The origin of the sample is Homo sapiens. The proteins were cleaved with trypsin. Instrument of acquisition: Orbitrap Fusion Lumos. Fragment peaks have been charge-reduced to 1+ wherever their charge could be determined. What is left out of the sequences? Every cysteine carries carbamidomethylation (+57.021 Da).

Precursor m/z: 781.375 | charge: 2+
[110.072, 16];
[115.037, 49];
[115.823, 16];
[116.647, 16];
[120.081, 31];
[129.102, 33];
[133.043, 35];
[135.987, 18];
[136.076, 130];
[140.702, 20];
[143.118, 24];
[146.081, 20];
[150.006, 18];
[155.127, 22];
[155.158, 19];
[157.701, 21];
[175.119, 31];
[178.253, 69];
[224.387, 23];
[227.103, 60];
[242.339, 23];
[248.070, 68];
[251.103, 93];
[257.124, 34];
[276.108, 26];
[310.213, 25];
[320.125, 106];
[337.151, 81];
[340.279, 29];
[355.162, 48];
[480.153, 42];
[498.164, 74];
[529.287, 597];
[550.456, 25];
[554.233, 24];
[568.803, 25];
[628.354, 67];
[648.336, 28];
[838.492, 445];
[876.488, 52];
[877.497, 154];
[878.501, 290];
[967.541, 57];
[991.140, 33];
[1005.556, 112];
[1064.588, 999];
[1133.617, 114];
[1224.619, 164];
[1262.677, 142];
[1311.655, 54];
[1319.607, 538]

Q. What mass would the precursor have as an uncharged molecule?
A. That works out to 1560.735 Da: (m/z − 1.00728) × 2.

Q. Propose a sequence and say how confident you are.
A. YSSCPEPIVPGGYK[Label:13C(6)15N(2)] (0.99)

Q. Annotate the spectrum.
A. 155.127 y_1 | 529.287 y_5 | 628.354 y_6 | 838.492 y_8 | 967.541 y_9 | 1064.588 y_10 | 1224.619 y_11 | 1311.655 y_12 | 251.103 b_2 | 498.164 b_4 | 320.125 b_3-H2O | 480.153 b_4-H2O | 227.103 internal-PE | 248.070 internal-SC | 310.213 internal-PIV | 133.043 C(cam) immonium | 136.076 Y immonium